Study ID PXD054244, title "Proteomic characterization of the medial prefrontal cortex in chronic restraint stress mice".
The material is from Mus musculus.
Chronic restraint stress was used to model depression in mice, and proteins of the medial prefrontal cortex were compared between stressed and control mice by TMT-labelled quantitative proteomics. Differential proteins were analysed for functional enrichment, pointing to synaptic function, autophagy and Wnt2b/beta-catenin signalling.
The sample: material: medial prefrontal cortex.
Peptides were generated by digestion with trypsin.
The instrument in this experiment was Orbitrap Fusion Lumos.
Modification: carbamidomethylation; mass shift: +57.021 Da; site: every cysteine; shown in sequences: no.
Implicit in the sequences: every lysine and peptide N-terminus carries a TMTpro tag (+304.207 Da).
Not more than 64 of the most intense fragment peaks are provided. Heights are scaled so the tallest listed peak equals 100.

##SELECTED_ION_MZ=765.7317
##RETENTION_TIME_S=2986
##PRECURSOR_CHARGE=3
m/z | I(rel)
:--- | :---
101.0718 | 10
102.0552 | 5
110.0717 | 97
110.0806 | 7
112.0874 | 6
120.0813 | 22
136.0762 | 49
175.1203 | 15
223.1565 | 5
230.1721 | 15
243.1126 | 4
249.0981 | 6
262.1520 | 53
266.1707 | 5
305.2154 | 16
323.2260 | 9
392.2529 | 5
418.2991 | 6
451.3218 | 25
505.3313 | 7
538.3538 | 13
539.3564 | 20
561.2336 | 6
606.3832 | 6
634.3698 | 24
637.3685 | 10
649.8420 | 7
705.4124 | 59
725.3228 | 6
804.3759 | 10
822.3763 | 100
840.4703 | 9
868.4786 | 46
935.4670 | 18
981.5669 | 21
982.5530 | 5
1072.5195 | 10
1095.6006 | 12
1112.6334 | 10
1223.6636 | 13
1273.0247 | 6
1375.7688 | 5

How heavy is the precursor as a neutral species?
Computed: 2294.173 Da. Method: (m/z − 1.00728) × 3.

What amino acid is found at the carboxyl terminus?
Arginine, R.

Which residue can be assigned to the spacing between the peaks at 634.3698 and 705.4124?
Gap: 71.0426 | Match: alanine (A) | Residue mass: 71.0371

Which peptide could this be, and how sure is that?
SLEAYLNQHLPGFGSDSR
Estimated probability: 0.99

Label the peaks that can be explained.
[(822.3763, "y8"), (110.0717, "imm H"), (705.4124, "b4"), (262.1520, "y2"), (136.0762, "imm Y"), (868.4786, "b5"), (634.3698, "b3"), (120.0813, "imm F"), (981.5669, "b6"), (935.4670, "y9"), (305.2154, "whole tag"), (175.1203, "y1"), (1223.6636, "b8"), (1095.6006, "b7"), (804.3759, "y8-H2O"), (1072.5195, "y10"), (101.0718, "imm Q"), (505.3313, "b2"), (725.3228, "y7"), (112.0874, "imm R-NH3"), (606.3832, "a3"), (561.2336, "PGFGSD internal"), (102.0552, "imm E"), (392.2529, "b1")]